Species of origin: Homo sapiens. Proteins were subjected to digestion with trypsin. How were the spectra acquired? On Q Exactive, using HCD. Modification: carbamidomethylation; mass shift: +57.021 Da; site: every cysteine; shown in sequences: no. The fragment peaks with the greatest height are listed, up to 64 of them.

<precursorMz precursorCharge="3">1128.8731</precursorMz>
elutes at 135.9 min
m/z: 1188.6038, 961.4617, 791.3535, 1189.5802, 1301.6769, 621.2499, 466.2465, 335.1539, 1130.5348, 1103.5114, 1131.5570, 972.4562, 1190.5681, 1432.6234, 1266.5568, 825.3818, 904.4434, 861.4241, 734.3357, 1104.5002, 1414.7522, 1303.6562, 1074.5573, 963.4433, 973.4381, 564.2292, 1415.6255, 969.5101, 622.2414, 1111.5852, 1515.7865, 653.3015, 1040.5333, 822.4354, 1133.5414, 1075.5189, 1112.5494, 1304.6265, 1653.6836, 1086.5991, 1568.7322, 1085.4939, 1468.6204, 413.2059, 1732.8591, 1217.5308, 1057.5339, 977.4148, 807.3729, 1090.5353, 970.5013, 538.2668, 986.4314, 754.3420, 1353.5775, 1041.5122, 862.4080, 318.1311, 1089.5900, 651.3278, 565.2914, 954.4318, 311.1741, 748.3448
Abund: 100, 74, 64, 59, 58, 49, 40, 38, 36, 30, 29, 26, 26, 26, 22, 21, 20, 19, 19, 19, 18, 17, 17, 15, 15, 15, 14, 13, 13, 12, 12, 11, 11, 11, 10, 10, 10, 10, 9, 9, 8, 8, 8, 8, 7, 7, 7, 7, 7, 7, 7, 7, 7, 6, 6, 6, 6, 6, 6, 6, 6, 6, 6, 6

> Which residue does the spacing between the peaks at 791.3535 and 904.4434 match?
The observed gap, 113.0899, agrees with the residue mass of leucine or isoleucine (L/I), 113.0841.

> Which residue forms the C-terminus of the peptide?
Arginine [R].

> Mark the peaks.
y2 at 335.1539 | y5 at 564.2292 | y6 at 621.2499 | y7 at 734.3357 | y8 at 791.3535 | y9 at 904.4434 | y10 at 961.4617 | y11 at 1074.5573 | y12 at 1131.5570 | y13 at 1188.6038 | y14 at 1301.6769 | y14 2+ at 651.3278 | y15 at 1414.7522 | y16 at 1515.7865 | b5 at 538.2668 | b6 at 653.3015 | b7 at 754.3420 | b8 at 825.3818 | b9 at 972.4562 | b10 at 1103.5114 | b11 at 1266.5568 | b12 at 1353.5775 | b13 at 1468.6204 | b15 at 1653.6836 | y2-NH3 at 318.1311 | y11-NH3 at 1057.5339 | y28-NH3 2+ at 1415.6255 | b8-H2O at 807.3729 | b9-H2O at 954.4318 | b10-H2O at 1085.4939 | b18-NH3 2+ at 977.4148

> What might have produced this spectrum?
GHTELDTAFMYSDGQSETILGGLGLGLGGGDCR
Confidence in the match: 0.99

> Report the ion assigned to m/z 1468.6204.
It is b13 at m/z 1468.6204: the first 13 residues (GHTELDTAFMYSD), charge 1+.

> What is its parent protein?
Aflatoxin B1 aldehyde reductase member 2 (AKR7A2, O43488), residues 67 to 99.